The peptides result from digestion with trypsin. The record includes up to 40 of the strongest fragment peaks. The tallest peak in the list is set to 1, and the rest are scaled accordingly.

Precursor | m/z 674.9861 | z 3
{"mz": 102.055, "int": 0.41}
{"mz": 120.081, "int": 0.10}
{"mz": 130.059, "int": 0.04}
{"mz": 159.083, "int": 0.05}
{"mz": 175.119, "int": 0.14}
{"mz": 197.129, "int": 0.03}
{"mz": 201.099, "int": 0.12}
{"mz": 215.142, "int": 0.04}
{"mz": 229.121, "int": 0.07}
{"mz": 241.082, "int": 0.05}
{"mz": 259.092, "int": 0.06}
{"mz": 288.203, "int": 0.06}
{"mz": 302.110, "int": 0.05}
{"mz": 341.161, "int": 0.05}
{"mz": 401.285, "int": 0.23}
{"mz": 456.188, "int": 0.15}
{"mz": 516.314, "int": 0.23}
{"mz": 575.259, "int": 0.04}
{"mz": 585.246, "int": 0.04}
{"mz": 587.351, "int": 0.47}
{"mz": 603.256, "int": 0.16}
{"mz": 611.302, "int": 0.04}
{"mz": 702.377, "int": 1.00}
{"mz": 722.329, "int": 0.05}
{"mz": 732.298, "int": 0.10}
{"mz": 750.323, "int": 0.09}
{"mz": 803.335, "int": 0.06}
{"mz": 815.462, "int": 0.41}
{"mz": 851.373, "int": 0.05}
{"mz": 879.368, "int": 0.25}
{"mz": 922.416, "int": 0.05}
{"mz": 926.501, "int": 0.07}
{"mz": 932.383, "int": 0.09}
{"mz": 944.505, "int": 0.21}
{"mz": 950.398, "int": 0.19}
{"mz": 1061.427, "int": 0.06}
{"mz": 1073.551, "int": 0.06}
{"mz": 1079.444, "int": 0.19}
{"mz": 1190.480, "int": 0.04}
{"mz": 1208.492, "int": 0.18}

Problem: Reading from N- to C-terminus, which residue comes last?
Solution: Arginine (R)

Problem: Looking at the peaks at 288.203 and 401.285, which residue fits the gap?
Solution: Gap of 113.082 observed, consistent with residue mass 113.084 for leucine or isoleucine (L/I).

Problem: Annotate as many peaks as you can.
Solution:
175.119 y1
288.203 y2
401.285 y3
516.314 y4
587.351 y5
702.377 y6
815.462 y7
944.505 y8
1073.551 y9
603.256 b5
750.323 b6
879.368 b7
950.398 b8
1079.444 b9
1208.492 b10
926.501 y8-H2O
585.246 b5-H2O
1061.427 b9-H2O
1190.480 b10-H2O
575.259 a5
722.329 a6
851.373 a7
922.416 a8
241.082 int EE-H2O
259.092 int EE
341.161 int PGW
456.188 int PGWD
732.298 int PGWDFE
102.055 imm(E)
120.081 imm(F)

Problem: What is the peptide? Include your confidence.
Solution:
1. FPGWDFEAEELDADLLR, 99%

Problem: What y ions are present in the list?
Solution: y1, y2, y3, y4, y5, y6, y7, y8 and y9.